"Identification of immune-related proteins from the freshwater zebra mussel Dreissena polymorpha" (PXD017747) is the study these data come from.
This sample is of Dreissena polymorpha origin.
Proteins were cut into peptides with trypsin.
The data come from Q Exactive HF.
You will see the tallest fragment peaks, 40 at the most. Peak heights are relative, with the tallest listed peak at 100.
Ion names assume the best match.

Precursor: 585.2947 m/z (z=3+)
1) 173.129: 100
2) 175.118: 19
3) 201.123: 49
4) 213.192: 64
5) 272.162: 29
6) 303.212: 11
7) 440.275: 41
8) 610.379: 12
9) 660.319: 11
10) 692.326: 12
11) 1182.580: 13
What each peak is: {"173.129": "a2", "201.123": "b2", "440.275": "y3", "272.162": "b3", "175.118": "y1", "1182.580": "y11-CH4SO", "610.379": "y5", "692.326": "y12++", "303.212": "y2"}
Best hit: TVAVHSEADSM[Oxidation]AVHKR
How sure: 90%
Formula: C72H120N24O25S
Monoisotopic mass: 1752.8577 Da
Precursor mass error: +2.6 ppm
Intensity explained: 79%
Source protein: Propionyl-CoA carboxylase alpha chain, mitochondrial (DPMN_138067, A0A9D4JEA1)
Protein positions: 60-75
Taxon: Dreissena polymorpha
Precursor neutral mass: 1752.862 Da
Order taken from the database: T1-V2, H5-M11, A12-V13